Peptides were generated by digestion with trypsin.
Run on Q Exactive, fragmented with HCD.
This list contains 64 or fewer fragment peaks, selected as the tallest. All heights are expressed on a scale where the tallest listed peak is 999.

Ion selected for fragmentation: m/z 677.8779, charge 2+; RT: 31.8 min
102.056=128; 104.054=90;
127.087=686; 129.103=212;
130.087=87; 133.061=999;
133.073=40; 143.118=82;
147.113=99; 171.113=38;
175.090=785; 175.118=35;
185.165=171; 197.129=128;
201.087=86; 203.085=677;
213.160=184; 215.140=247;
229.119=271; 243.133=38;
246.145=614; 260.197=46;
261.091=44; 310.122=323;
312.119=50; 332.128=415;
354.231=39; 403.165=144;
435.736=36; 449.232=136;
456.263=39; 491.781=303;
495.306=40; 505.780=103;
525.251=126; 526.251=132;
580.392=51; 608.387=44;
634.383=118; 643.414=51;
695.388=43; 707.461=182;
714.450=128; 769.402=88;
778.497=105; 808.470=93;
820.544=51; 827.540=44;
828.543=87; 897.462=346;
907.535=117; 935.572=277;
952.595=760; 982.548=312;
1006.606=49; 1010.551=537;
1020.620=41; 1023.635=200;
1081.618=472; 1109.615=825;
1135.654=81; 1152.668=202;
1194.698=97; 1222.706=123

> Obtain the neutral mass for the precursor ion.
A neutral mass of 1353.741 Da follows from (m/z − 1.00728) × 2.

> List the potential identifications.
AMEAPLRQIVLN
Match confidence: confident, 99%

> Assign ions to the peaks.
{"immonium E": 102.06, "immonium M": 104.05, "y1": 133.06, "a2": 175.09, "int IV-CO": 185.17, "int EA": 201.09, "b2": 203.09, "int IV": 213.16, "y2-NH3": 229.12, "y2": 246.15, "int ME": 261.09, "b3": 332.13, "b4": 403.17, "b8++": 449.23, "int PLRQ": 495.31, "b9++": 505.78, "int PLRQI": 608.39, "int PLRQIV": 707.46, "b7": 769.40, "b8": 897.46, "y8-NH3": 935.57, "y8": 952.60, "a9": 982.55, "y9-NH3": 1006.61, "b9": 1010.55, "y9": 1023.64, "a10": 1081.62, "b10": 1109.62, "y10-NH3": 1135.65, "y10": 1152.67, "a11": 1194.70, "b11": 1222.71}

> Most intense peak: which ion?
m/z 133.061: y1, the last residue (N), charge 1+.